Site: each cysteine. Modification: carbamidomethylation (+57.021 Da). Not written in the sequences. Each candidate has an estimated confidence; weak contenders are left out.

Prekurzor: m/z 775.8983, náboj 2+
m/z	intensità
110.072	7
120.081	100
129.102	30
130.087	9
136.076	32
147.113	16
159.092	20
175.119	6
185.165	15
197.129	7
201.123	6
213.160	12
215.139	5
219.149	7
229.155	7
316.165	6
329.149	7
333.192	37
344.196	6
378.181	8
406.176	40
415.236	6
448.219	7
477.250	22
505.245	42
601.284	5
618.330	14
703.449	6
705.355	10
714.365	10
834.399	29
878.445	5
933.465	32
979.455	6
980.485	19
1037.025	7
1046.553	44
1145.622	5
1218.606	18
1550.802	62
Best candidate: [-17.0265]-QFFVLVEKEDWK [high, 99%]
Elemental formula: C76H107N15O20; Error: +0.2 ppm; Intensity explained: 70%; Bond coverage: 8 of 11; Observed mass: 1549.782 Da; Order not fixed by the main ion series: Q1-F3, K8-E9
Fragment assignments: 120.081 = F immonium | 129.102 = y1-H2O | 130.087 = y1-NH3 | 147.113 = y1 | 159.092 = W immonium | 185.165 = internal VL-CO | 213.160 = internal VL | 316.165 = y2-NH3 | 333.192 = y2 | 378.181 = a3 | 406.176 = b3 | 448.219 = y3 | 477.250 = a4 | 505.245 = b4 | 618.330 = b5 | 705.355 = y5 | 834.399 = y6 | 933.465 = y7 | 1046.553 = y8 | 1145.622 = y9 | 1218.606 = b10

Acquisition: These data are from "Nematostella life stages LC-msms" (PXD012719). Source species: Nematostella vectensis. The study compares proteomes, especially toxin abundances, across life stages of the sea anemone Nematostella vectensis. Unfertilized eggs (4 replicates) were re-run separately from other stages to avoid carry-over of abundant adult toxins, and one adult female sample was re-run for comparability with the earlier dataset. Proteins were cut into peptides with trypsin. The spectra were recorded on Q Exactive. Processing: isotope clusters collapsed and converted to charge 1; other peaks left as measured.